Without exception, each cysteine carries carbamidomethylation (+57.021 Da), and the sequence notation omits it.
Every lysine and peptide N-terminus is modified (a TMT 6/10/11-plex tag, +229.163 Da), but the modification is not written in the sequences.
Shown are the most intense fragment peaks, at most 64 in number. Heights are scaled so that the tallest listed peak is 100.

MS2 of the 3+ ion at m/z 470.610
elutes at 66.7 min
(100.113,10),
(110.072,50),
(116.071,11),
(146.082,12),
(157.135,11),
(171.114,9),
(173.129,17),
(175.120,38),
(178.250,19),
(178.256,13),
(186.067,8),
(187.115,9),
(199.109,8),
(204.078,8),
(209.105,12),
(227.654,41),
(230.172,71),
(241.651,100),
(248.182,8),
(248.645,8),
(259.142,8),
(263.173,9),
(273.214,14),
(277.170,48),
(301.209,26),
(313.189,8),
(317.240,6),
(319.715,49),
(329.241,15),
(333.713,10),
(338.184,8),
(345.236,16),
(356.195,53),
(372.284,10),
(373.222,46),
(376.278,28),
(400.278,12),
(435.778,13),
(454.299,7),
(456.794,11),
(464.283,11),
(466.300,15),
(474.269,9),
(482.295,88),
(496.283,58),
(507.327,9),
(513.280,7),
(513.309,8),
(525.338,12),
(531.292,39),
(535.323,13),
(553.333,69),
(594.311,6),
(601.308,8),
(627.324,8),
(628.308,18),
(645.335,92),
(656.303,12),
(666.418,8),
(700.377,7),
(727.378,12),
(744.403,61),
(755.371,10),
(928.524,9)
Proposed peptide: VH[+15.9949]AIVNGTPTR (confidence 75%)
Precursor neutral mass: 1408.808 Da
Peak labels: immonium H at 110.072; int(TP-CO) at 171.114; y1 at 175.120; y3^2 at 187.115; int(TP) at 199.109; tag ion at 230.172; b2^2 at 241.651; y2-NH3 at 259.142; b3^2 at 277.170; b1 at 329.241; b4^2 at 333.713; int(H[+15.9949]AI) at 338.184; y3-NH3 at 356.195; y3 at 373.222; a2 at 454.299; b2-H2O at 464.283; y4 at 474.269; b2 at 482.295; y5-H2O at 513.280; a3 at 525.338; y5 at 531.292; b3-H2O at 535.323; b3 at 553.333; y6-H2O at 627.324; y6-NH3 at 628.308; y6 at 645.335; b4 at 666.418; y7-NH3 at 727.378; y7 at 744.403; y9 at 928.524

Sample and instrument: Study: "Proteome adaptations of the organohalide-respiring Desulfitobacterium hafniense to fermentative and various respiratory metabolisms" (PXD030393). The biological source of the sample is Desulfitobacterium hafniense DCB-2. Conditions of this sample: strain: DCB-2; material: cells; extract: OFF-Gel peptide fraction; fraction: 11. The peptides come from proteins digested with trypsin. Peptides were fragmented with HCD and the spectra were recorded on Orbitrap Fusion Lumos.